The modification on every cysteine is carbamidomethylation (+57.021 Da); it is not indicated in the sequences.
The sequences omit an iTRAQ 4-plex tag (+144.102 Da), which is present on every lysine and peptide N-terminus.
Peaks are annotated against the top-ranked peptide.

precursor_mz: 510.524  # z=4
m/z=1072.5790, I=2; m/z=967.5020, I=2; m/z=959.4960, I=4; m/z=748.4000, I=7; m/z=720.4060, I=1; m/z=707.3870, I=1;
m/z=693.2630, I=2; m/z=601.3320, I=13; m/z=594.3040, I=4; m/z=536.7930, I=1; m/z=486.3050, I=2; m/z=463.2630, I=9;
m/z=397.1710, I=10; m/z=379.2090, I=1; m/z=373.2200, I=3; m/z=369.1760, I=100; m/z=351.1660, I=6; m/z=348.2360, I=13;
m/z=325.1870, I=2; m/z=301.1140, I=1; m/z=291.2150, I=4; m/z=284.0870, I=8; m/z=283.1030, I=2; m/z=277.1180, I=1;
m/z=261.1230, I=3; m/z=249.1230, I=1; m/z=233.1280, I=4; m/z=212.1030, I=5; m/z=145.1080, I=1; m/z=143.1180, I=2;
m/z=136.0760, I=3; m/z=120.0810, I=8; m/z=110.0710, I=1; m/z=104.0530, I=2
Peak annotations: 291.2150 = y1+ +K | 348.2360 = y2+ +G | 463.2630 = y3+ +D | 594.3040 = y4+ +M | 707.3870 = y5+ +L | 967.5020 = y7+ +PY | 373.2200 = b2+ +LD | 486.3050 = b3+ +L | 601.3320 = b4+ +D | 748.4000 = b5+ +F | 959.4960 = b7+ +PN | 1072.5790 = b8+ +L | 720.4060 = a5+ | 325.1870 = PNL internal | 104.0530 = immonium M | 120.0810 = immonium F | 136.0760 = immonium Y | 145.1080 = intact tag
Top candidate: LDLDFPNLPYLMDGK [high]
Modified residues: only the fixed ones
Elemental formula: C89[13C]6H147N19[15N]2O26S
Intensity explained: 36%
Bond coverage: 11 of 14
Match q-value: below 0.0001
Protein: Glutathione S-transferase Mu 5 (Gstm5, P48774)
Residues: 56-70
Observed mass: 2038.067 Da
Stretches of unproven order: L1-D2, P6-N7, P9-Y10

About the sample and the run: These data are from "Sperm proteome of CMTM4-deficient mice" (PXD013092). The sample analysed here came from Mus musculus. The sample: material: sperm; itraq mix: Cmtm4 knockout and wild type. Cleaved with trypsin. The instrument used was Q Exactive.